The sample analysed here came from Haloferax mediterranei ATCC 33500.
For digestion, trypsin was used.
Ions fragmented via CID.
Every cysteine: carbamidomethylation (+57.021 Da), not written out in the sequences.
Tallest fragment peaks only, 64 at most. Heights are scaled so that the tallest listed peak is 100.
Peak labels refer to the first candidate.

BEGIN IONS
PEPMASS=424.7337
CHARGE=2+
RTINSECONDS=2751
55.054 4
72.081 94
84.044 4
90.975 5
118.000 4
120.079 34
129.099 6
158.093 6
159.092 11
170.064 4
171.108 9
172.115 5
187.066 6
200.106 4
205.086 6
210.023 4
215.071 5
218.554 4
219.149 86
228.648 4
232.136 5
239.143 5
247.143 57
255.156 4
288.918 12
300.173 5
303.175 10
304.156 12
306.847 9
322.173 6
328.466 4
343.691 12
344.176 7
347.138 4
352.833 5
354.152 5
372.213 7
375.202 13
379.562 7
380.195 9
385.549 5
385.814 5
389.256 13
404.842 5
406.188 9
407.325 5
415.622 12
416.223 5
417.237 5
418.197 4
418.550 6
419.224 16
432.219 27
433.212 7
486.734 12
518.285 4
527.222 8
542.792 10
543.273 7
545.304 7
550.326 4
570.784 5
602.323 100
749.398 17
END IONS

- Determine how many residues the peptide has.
  It contains 8 residues.

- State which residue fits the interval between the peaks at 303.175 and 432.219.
  A gap of 129.044 fits glutamate (E), residue mass 129.043.

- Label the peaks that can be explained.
  immonium V: 72.081
immonium E-H2O: 84.044
immonium F: 120.079
y1-NH3: 158.093
a2: 219.149
b2: 247.143
y3: 303.175
y7²⁺: 375.202
parent-NH3²⁺: 416.223
y4: 432.219
y5: 545.304
y6: 602.323
y7: 749.398

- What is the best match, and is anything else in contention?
  VFGLEAGR
ID confidence: 99%